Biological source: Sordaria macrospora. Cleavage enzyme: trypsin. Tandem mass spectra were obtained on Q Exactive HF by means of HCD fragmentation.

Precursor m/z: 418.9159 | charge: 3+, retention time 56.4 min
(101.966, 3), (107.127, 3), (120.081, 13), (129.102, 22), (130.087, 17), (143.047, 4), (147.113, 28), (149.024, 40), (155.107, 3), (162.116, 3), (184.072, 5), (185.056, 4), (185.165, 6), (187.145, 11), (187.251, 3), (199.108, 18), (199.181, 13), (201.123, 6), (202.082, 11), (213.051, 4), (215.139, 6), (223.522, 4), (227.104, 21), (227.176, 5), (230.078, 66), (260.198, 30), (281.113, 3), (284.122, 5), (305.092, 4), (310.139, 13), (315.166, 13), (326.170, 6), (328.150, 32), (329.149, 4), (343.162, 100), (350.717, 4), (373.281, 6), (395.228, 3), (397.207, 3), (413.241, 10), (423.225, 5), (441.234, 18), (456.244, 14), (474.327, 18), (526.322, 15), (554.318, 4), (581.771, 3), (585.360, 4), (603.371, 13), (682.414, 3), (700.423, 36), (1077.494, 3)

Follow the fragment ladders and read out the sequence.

Precursor (3+) at m/z 418.9159: neutral mass 1253.726 Da.

The y series is read from the C-terminus and starts from water plus a proton (19.018):
y1 147.113: +128.095 = K
y2 260.198: +113.085 = L/I
y3 373.281: +113.083 = L/I
y4 474.327: +101.046 = T
y5 603.371: +129.044 = E
y6 700.423: +97.052 = P
Final y -> MH+: 554.31 = a gap of unknown composition

Here is the b series, read from the N-terminus and starting from a proton (1.007):
b2 230.078: +229.071 = a gap consistent with D + N
b3 343.162: +113.084 = L/I
b4 456.244: +113.082 = L/I

Between the cleavages of b 456.244 and y 700.423, by the precursor mass: 99.07 = V

These singly charged ions give only part of the sequence: {229.071}LLVPETLLK. L = Leu or Ile.

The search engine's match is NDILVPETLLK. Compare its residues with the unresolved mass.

ND weighs 229.070, for the gap of 229.071.
Its calculated mass is 1253.723 Da, and the precursor gives 1253.726.

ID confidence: near certain
Assigned peaks:
y1 147.113
y2 260.198
y3 373.281
y3(2+) 187.145
y4 474.327
y5 603.371
y6 700.423
y6(2+) 350.717
b2 230.078
b3 343.162
b4 456.244
y1-H2O 129.102
y1-NH3 130.087
y5-H2O 585.360
y6-H2O 682.414
b2-NH3 213.051
a2 202.082
a3 315.166
p-NH3(3+) 413.241
internal PE-CO 199.108
internal IL-CO 199.181
internal TL 215.139
internal PE 227.104
internal IL 227.176
internal PET-H2O 310.139
internal VPE 326.170
internal PET 328.150
internal PETL 441.234
internal PETLL 554.318